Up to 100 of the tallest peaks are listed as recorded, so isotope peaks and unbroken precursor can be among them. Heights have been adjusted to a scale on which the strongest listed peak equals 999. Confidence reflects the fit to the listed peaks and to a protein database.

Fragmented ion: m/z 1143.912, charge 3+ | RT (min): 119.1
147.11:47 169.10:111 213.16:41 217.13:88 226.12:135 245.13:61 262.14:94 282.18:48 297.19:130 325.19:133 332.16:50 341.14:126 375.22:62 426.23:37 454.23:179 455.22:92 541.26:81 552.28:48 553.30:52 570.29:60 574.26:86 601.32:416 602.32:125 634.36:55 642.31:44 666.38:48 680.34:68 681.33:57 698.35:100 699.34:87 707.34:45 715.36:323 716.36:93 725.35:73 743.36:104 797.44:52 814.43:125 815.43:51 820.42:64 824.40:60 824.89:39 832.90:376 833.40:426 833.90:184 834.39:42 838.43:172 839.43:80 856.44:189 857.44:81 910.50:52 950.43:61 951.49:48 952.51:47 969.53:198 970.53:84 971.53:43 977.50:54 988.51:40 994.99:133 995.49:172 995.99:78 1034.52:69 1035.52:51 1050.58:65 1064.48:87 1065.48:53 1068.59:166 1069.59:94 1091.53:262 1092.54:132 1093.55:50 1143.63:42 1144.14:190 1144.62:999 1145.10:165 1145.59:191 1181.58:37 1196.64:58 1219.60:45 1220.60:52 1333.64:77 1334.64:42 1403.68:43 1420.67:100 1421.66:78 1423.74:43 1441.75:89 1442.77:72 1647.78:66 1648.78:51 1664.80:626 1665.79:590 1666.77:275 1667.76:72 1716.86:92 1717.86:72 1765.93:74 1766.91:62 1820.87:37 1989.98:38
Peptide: GDPAISTTILVQSGTPAGVPFSNQGGYVNPELDK (prob. 99%)
Modified residues: none
Elemental formula: C151H237N39O52
Calculated mass: 3428.7100 Da
Explained intensity: 63%
Backbone bonds with an ion: 24 of 33
Precursor neutral mass: 3428.714 Da
Labelled peaks:
147.11	y1
262.14	y2
375.22	y3
601.32	y5
715.36	y6
814.43	y7
977.50	y8
1034.52	y9
1091.53	y10
1219.60	y11
1333.64	y12
1420.67	y13
1664.80	y15
832.90	y15^2
1820.87	y17
994.99	y19^2
1181.58	y23^2
341.14	b4
454.23	b5
541.26	b6
642.31	b7
743.36	b8
856.44	b9
969.53	b10
1068.59	b11
1196.64	b12
1441.75	b15
1765.93	b19
698.35	y6-NH3
1647.78	y15-NH3
824.40	y15-NH3^2
725.35	b8-H2O
838.43	b9-H2O
1050.58	b11-H2O
1423.74	b15-H2O
426.23	a5
169.10	PA internal
213.16	LV internal
217.13	PF-CO internal
226.12	PAG internal
245.13	PF internal
282.18	PAI internal
325.19	PAGV internal
332.16	PFS internal
574.26	PFSNQ internal
602.32	y5 iso1
716.36	y6 iso1
815.43	y7 iso1
833.40	y15^2 iso1
833.90	y15^2 iso2
839.43	b9-H2O iso1
857.44	b9 iso1
970.53	b10 iso1
971.53	b10 iso2
995.49	y19^2 iso1
995.99	y19^2 iso2
1035.52	y9 iso1
1069.59	b11 iso1
1092.54	y10 iso1
1093.55	y10 iso2
1220.60	y11 iso1
1334.64	y12 iso1
1648.78	y15-NH3 iso1

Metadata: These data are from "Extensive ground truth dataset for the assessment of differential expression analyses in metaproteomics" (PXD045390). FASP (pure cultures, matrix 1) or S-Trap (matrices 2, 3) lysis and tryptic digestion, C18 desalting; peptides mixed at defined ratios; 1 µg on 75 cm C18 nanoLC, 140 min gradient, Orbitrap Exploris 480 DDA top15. The enzyme used for digestion was trypsin. Mass spectrometer: Orbitrap Exploris 480. Fragmentation method: HCD.